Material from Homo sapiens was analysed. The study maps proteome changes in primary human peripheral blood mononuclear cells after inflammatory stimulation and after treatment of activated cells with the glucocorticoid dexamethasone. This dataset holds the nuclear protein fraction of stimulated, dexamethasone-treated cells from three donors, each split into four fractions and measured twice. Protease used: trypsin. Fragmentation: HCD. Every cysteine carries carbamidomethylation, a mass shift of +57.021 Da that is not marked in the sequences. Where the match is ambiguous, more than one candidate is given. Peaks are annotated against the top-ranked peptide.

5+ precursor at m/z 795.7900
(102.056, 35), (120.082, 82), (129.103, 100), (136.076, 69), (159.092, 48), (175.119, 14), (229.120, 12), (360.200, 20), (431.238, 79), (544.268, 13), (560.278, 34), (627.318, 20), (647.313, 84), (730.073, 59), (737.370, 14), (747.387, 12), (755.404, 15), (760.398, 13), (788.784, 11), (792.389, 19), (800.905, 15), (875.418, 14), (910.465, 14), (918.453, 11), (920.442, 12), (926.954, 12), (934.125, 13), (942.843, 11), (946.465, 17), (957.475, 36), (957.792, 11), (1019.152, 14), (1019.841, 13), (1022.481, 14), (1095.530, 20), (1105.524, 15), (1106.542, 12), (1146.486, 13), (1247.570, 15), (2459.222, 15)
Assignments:
175.12 → y(1)+
360.20 → y(3)+
431.24 → y(4)+
560.28 → y(5)+
647.31 → y(6)+
760.40 → y(7)+
875.42 → y(8)+
946.47 → y(9)+
1022.48 → y(17)++
957.48 → y(25)+++
627.32 → b(5)+
1105.52 → b(9)+
1095.53 → b(19)++
544.27 → b(9)-H2O++
792.39 → prec-NH3^5
229.12 → int. N[Deamidated]L
102.06 → Imm-E
120.08 → Imm-F
136.08 → Imm-Y
159.09 → Imm-W
Top hit: DVRQQYESVAAKN[Deamidated]LQEAEEWYKSKFADLSEAANR - 55%; or DVRQQYESVAAKNLQ[Deamidated]EAEEWYKSKFADLSEAANR - 30%; or DVRQQYESVAAKNLQEAEEWYKSKFADLSEAANR with an M+1 precursor - 5%
Species: Homo sapiens
Neutral mass: 3973.914 Da